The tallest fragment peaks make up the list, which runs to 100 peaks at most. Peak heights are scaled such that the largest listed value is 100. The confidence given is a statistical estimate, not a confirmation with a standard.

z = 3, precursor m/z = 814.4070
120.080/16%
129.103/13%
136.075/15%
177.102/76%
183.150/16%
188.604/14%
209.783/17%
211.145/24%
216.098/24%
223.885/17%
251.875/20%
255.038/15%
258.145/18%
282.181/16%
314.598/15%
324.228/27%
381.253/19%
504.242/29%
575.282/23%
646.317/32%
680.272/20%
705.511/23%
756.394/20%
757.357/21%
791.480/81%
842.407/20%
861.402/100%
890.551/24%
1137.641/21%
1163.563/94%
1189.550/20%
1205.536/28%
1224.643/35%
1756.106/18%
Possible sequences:
  WPIIPLAVSQMDTQSQAANDQK (90%)
PTMs: none
Calculated monoisotopic mass: 2440.2057 Da
Mass error: -2.7 ppm
Bond coverage: 7 of 21
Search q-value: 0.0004
Protein: PHD finger protein rhinoceros (LOC113508782, A0A7E5X5F8)
Location: 1670-1691
Protein's organism: Trichoplusia ni
Observed mass: 2440.199 Da
What each peak is: y1-H2O (129.10); y2-NH3 (258.15); int(PLA) (282.18); int(PII) (324.23); int(PLAV) (381.25); y4 (504.24); y5 (575.28); y6 (646.32); y7-NH3 (757.36); b7 (791.48); y8 (861.40); b8 (890.55); y11 (1205.54)

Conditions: Species in the dataset: Spodoptera frugiperda and Trichoplusia ni. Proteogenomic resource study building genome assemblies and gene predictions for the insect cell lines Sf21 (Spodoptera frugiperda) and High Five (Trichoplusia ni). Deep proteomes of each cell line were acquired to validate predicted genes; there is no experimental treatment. Cleavage enzyme: trypsin. Peaks come from MaxQuant's processed lists, in which most multiply charged fragments are given as 1+.